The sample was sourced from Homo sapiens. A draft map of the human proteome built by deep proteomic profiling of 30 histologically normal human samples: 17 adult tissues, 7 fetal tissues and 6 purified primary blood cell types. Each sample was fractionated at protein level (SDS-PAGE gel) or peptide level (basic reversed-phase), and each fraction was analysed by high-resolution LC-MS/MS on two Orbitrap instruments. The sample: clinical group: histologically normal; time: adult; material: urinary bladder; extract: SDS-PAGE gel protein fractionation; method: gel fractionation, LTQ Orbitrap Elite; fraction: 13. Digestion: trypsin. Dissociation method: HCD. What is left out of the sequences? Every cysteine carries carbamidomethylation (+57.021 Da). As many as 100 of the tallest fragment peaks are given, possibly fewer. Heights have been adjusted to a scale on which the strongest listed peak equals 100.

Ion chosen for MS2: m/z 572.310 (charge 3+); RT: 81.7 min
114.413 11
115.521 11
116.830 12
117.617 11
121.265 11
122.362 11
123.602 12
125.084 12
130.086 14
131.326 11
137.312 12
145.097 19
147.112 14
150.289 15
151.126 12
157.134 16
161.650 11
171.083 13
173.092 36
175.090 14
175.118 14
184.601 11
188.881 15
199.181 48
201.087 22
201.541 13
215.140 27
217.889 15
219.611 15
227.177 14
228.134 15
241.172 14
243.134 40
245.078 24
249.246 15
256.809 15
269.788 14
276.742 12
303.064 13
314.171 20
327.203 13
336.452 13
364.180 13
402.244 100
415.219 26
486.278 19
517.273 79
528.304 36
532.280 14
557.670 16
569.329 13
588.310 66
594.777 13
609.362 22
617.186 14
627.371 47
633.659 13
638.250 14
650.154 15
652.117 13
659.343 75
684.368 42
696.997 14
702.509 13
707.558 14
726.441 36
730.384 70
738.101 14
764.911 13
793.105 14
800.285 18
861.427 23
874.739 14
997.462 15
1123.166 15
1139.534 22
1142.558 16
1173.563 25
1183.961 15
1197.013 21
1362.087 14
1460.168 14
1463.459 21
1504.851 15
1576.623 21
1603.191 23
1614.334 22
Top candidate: TAIEIVVQMAAAN[Deamidated]GIGR
Confidence in the match: 99%
PTMs: deamidation on N13; Monoisotopic mass: 1713.9084 Da; Bonds covered: 12 of 16
Peak assignments: 145.097 a2, 173.092 b2, 175.118 y1, 228.134 int. GIG, 314.171 int. AIE, 327.203 int. VVQ, 402.244 y4, 415.219 b4, 517.273 y5, 528.304 b5, 588.310 y6, 609.362 b6-H2O, 627.371 b6, 659.343 y7, 726.441 b7, 730.384 y8, 861.427 y9